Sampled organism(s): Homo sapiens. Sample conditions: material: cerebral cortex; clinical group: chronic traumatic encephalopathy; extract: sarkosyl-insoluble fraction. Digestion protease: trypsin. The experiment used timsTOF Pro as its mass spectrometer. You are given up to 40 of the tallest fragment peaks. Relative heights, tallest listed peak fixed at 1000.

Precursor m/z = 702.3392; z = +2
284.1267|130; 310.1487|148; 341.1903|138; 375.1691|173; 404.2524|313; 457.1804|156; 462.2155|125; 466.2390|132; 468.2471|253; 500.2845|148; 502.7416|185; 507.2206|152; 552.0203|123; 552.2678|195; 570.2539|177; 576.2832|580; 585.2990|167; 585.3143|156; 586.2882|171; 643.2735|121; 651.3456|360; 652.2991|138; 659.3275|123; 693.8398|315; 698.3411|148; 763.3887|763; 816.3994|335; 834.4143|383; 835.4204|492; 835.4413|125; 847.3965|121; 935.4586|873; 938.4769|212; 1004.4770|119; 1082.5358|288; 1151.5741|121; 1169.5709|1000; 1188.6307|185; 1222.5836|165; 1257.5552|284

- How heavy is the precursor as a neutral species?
  Computed: 1402.664 Da. Method: (m/z − 1.00728) × 2.

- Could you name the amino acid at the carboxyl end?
  Lysine, symbol K.

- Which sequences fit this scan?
  SFSFTAETEKEK
Conf.: 0.99

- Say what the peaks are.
  404.2524 y3
570.2539 b5
576.2832 y10-H2O++
585.2990 y10++
763.3887 y6
816.3994 y7-H2O
834.4143 y7
935.4586 y8
1082.5358 y9
1151.5741 y10-H2O
1169.5709 y10
1257.5552 b11

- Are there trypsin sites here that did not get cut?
  Yes, 1; the enzyme did not cut after K10.

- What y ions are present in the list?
  y3, y6, y7, y8, y9 and y10.

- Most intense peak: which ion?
  m/z 1169.5709: y10, the last 10 residues (SFTAETEKEK), charge 1+.

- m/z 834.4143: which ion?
  Peak m/z 834.4143 -> y7: the last 7 residues (AETEKEK), charge 1+.